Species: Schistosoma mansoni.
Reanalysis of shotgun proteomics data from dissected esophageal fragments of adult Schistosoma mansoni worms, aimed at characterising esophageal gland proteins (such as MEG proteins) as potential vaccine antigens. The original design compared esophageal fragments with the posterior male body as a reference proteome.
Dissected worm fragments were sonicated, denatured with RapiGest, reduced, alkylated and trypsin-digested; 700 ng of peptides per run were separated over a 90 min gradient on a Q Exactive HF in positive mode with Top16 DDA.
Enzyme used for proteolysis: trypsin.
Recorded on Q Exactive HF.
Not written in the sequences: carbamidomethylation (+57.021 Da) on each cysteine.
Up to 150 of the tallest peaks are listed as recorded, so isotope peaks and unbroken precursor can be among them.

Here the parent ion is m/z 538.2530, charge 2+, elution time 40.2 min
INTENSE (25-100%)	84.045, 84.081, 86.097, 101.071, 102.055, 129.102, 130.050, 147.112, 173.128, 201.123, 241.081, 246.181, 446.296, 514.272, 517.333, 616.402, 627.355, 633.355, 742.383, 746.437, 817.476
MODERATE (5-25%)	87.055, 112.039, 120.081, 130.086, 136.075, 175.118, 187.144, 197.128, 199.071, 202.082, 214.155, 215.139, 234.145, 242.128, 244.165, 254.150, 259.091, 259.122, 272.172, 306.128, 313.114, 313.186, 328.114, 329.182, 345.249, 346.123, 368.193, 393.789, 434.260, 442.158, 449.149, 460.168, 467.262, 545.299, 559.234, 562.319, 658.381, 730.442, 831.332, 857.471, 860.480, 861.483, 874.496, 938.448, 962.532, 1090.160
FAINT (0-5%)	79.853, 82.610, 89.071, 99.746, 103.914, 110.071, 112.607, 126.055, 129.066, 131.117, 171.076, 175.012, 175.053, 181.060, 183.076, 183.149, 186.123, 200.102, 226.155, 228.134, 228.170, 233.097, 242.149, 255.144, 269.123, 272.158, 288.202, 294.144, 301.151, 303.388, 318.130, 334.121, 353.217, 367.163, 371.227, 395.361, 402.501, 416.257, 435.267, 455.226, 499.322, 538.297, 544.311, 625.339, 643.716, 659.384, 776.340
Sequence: M(+15.99)WDIGGQPR
Confidence: very strong, 99%
PTMs: oxidation on M1; Calculated monoisotopic mass: 1074.4917 Da; Share of listed intensity explained: 21%; Backbone bonds with an ion: 5 of 8; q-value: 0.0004; Species: Schistosoma mansoni
Ions assigned:
- 84.05: immonium Q-NH3
- 86.10: immonium L/I
- 101.07: immonium Q
- 175.12: y(1)
- 255.14: y(2)-NH3
- 272.17: y(2)
- 306.13: a(2)
- 334.12: b(2)
- 449.15: b(3)
- 514.27: y(5)
- 627.36: y(6)
- 742.38: y(7)
Likely interfering peptide: SLQIAQSLSK [z=2] - y(1) 147.11, b(2) 201.12, y(2) 234.15, b(3) 329.18, y(4) 434.26, y(5) 562.32, y(6) 633.36, y(7) 746.44, y(8) 874.50